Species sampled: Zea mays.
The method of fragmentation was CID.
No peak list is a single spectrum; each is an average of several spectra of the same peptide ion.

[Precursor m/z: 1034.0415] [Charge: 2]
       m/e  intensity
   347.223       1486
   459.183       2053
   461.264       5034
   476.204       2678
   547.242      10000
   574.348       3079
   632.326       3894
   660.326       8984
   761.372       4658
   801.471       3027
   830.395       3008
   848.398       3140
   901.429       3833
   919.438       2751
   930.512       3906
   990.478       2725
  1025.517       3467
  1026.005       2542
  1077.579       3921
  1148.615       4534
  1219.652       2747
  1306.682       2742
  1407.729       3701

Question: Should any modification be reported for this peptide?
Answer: None to report.

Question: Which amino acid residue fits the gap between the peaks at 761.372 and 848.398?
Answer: Difference 87.026, in line with serine (S) (residue mass 87.032).

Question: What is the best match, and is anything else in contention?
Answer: AQFEAITSAAFENLLNVTK (99%)

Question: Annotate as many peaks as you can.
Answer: b5 at 547.242 | b6 at 660.326 | y4 at 461.264 | b7 at 761.372 | y10 at 1148.615 | y9 at 1077.579 | y8 at 930.512 | a6 at 632.326 | b9-H2O at 901.429 | y13 at 1407.729 | precursor-NH3(2+) at 1025.517 | b8 at 848.398 | y5 at 574.348 | y7 at 801.471 | b8-H2O at 830.395 | b9 at 919.438 | y11 at 1219.652 | y12 at 1306.682 | b10 at 990.478 | b4 at 476.204 | precursor-NH3(2+) iso1 at 1026.005 | b4-NH3 at 459.183 | y3 at 347.223

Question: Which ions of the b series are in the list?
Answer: b4, b5, b6, b7, b8, b9 and b10.

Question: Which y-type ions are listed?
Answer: y3, y4, y5, y7, y8, y9, y10, y11, y12 and y13.

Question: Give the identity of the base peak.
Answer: You are looking at b5 at m/z 547.242, which corresponds to the first 5 residues (AQFEA), charge 1+.

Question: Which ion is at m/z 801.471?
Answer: m/z 801.471 is assigned as y7, that is, the last 7 residues (NLLNVTK), charge 1+.